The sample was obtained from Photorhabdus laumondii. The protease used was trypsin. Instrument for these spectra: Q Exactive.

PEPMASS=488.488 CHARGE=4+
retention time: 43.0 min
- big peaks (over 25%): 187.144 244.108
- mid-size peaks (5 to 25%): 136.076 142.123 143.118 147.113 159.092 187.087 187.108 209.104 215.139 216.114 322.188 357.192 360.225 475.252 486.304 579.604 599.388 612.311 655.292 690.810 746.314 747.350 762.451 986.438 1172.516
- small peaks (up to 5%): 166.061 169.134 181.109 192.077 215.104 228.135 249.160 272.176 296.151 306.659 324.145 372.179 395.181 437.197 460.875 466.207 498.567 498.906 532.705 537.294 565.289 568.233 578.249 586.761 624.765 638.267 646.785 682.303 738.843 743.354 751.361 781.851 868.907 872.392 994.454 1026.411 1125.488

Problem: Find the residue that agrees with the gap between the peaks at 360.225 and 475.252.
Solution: The gap comes to 115.027. The residue that fits is aspartate (D), residue mass 115.027.

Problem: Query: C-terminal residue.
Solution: K, lysine.

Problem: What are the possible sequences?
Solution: TIGWIAHWNEMHDGGVK
Confidence in the match: secure
Competing matches: none

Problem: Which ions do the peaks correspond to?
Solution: 147.11 -> y(1)+ | 360.23 -> y(4)+ | 475.25 -> y(5)+ | 612.31 -> y(6)+ | 306.66 -> y(6)++ | 743.35 -> y(7)+ | 372.18 -> y(7)++ | 872.39 -> y(8)+ | 986.44 -> y(9)+ | 1172.52 -> y(10)+ | 586.76 -> y(10)++ | 655.29 -> y(11)++ | 437.20 -> y(11)+++ | 690.81 -> y(12)++ | 460.88 -> y(12)+++ | 747.35 -> y(13)++ | 498.57 -> y(13)+++ | 868.91 -> y(15)++ | 579.60 -> y(15)+++ | 215.14 -> b(2)+ | 738.84 -> b(12)++ | 578.25 -> y(10)-NH3++ | 682.30 -> y(12)-NH3++ | 187.14 -> a(2)+ | 181.11 -> internal AH-CO | 209.10 -> internal AH | 216.11 -> internal GW-CO | 244.11 -> internal GW | 296.15 -> internal HW-CO | 322.19 -> internal IAH | 324.15 -> internal HW | 357.19 -> internal IGW | 395.18 -> internal AHW | 159.09 -> W immonium | 498.91 -> y(13)+++ isotope

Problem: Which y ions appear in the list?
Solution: y1, y4, y5, y6, y7, y8, y9, y10, y11, y12, y13 and y15.

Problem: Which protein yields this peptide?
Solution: Citrate synthase (GPY51_02795, A0A6L9JJ64), residues 389 to 405.

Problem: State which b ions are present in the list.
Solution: b2 and b12.

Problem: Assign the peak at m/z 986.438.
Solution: At m/z 986.438 the ion is y(9)+, which denotes the last 9 residues (NEMHDGGVK), charge 1+.